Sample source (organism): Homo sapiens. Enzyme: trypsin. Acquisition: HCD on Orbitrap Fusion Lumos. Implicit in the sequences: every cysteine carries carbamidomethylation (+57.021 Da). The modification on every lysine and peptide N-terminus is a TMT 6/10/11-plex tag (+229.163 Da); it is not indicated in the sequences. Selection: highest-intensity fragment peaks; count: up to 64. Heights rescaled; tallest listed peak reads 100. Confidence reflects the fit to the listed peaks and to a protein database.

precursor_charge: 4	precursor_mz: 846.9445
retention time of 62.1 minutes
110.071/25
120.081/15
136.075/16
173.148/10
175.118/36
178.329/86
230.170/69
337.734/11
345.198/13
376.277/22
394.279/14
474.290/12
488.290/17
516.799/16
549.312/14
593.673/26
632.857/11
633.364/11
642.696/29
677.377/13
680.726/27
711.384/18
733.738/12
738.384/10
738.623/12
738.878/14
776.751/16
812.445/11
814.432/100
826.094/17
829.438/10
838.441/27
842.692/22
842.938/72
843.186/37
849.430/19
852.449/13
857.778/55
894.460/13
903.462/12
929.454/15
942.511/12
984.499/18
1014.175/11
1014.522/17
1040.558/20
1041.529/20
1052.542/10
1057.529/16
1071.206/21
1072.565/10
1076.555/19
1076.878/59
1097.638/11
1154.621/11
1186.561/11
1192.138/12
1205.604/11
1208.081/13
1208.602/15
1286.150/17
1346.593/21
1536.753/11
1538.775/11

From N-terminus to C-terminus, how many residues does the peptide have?
Length: 21 residues.

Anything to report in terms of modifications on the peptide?
The answer is no.

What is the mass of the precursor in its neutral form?
With 1.00728 as the proton mass, (m/z − 1.00728) × 4 = 3383.749 Da.

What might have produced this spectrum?
DKLCGPYEKFICEQDHQNFLR (firm, 99%)

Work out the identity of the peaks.
175.118 -> y1 | 549.312 -> y4 | 677.377 -> y5 | 814.432 -> y6 | 929.454 -> y7 | 1057.529 -> y8 | 1186.561 -> y9 | 1346.593 -> y10 | 1205.604 -> y17^2 | 1014.175 -> y20^3 | 345.198 -> b1 | 488.290 -> b4^2 | 516.799 -> b5^2 | 711.384 -> b8^2 | 593.673 -> b9^3 | 642.696 -> b10^3 | 733.738 -> b12^3 | 776.751 -> b13^3 | 1286.150 -> b15^2 | 857.778 -> b15^3 | 903.462 -> b16^3 | 842.692 -> parent-NH3^4 | 110.071 -> H immonium | 120.081 -> F immonium | 136.075 -> Y immonium | 230.170 -> intact tag | 842.938 -> parent-NH3^4 M+1 | 843.186 -> parent-NH3^4 M+2

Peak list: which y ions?
y1, y4, y5, y6, y7, y8, y9, y10, y17 and y20.

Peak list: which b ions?
b1, b4, b5, b8, b9, b10, b12, b13, b15 and b16.